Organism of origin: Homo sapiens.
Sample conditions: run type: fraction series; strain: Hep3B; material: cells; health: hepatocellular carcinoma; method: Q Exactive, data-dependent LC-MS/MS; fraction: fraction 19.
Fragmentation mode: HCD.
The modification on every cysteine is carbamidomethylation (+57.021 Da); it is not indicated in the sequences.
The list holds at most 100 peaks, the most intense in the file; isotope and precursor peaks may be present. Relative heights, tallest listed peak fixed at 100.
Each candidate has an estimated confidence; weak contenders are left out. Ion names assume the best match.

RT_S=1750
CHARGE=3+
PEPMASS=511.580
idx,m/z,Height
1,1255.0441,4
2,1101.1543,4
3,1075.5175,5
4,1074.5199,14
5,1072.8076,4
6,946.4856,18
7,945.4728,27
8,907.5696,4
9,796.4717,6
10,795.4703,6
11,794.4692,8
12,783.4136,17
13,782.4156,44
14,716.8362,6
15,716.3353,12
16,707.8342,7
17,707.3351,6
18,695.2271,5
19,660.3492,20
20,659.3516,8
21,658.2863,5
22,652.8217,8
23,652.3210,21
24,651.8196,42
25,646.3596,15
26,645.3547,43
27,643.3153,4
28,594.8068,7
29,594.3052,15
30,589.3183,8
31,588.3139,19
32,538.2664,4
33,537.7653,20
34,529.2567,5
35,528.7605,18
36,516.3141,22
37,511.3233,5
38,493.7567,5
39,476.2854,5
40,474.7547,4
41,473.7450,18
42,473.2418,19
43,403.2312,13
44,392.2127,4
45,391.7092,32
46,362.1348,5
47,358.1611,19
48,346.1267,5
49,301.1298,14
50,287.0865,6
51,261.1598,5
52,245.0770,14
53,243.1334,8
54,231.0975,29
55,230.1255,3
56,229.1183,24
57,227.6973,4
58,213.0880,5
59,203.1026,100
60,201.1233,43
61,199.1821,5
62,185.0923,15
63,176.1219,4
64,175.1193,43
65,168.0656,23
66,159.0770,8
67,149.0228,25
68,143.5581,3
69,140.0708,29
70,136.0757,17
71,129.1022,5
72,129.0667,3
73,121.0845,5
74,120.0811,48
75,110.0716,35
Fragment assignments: 203.1026 is a2; 782.4156 is y6; 175.1193 is y1; 201.1233 is DL-CO internal; 645.3547 is y5; 651.8196 is y10^2; 110.0716 is imm H; 391.7092 is y6^2; 231.0975 is b2; 945.4728 is y7; 229.1183 is DL internal; 516.3141 is y4; 652.3210 is y10^2 isotope; 537.7653 is y8^2; 358.1611 is EDL internal; 473.2418 is y7^2; 528.7605 is y8-H2O^2; 473.7450 is y7^2 isotope; 783.4136 is y6 isotope; 136.0757 is imm Y; 594.3052 is y9^2; 646.3596 is y5 isotope; 301.1298 is YH internal; 1074.5199 is y8; 245.0770 is ED internal; 403.2312 is y3; 716.3353 is y11^2; 243.1334 is LE internal; 652.8217 is y10^2 2nd isotope; 594.8068 is y9^2 isotope; 707.8342 is y11-NH3^2; 707.3351 is y11-H2O^2; 716.8362 is y11^2 isotope; 213.0880 is b2-H2O; 1075.5175 is y8 isotope; 346.1267 is b3; 643.3153 is y10-NH3^2; 392.2127 is y6^2 isotope; 538.2664 is y8^2 isotope; 176.1219 is y1 isotope
Best match: TEDLEYHELLDR
Confidence: very strong, 99%
Elemental formula: C66H101N17O25 | Calculated mass: 1531.7155 Da | From protein: Oxysterol-binding protein 1 (OSBP, P22059) | Position in protein: 451-462 | Species: Homo sapiens | Order not shown by the fragments: L10-D11